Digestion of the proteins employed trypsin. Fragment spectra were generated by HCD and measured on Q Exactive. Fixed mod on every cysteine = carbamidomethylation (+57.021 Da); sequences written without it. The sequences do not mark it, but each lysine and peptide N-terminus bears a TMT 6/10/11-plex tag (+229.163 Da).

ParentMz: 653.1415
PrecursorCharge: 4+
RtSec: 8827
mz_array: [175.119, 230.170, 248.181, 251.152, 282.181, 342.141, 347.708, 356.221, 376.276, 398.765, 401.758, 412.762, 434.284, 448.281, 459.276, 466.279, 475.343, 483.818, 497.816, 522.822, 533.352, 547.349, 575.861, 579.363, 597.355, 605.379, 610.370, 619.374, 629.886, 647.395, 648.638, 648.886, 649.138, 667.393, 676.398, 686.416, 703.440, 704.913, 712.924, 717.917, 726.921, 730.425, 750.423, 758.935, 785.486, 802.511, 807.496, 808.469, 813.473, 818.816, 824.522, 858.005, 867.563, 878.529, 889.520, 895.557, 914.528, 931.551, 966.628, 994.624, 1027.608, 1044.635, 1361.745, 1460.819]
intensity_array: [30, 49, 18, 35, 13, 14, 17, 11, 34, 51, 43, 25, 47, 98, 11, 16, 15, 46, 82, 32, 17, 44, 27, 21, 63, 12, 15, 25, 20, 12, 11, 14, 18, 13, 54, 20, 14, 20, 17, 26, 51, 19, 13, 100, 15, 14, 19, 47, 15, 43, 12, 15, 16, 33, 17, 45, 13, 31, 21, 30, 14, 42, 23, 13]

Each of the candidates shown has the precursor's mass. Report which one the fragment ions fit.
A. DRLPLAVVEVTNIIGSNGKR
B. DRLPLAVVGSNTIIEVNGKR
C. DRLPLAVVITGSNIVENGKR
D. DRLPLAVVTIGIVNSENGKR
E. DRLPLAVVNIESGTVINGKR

Selected: B, DRLPLAVVGSNTIIEVNGKR.

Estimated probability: 99%
Peak identities:
758.935: y12++
448.281: b6++
497.816: b7++
597.355: b3-NH3
676.398: b11++
726.921: b12++
230.170: whole tag
808.469: y13++
895.557: b6
547.349: b8++
401.758: y5++
1044.635: y7
251.152: b2++
878.529: b6-NH3
522.822: y7++
931.551: y6
175.119: y1
994.624: b7
575.861: b9++
717.917: b12-H2O++
412.762: b5++
619.374: b10++
966.628: a7
579.363: y8++
686.416: y4-NH3
629.886: y9++
730.425: y11++
807.496: b5-NH3
649.138: precursor-NH3++++ M+1
347.708: b4-NH3++
466.279: y6++
867.563: a6
785.486: y5-NH3
610.370: b10-H2O++
858.005: y14++
648.886: precursor-NH3++++
802.511: y5
1027.608: y7-NH3
703.440: y4
667.393: b11-H2O++
914.528: y6-NH3
750.423: y12-NH3++
282.181: internal PLA
824.522: b5
356.221: b4++
648.638: precursor-H2O++++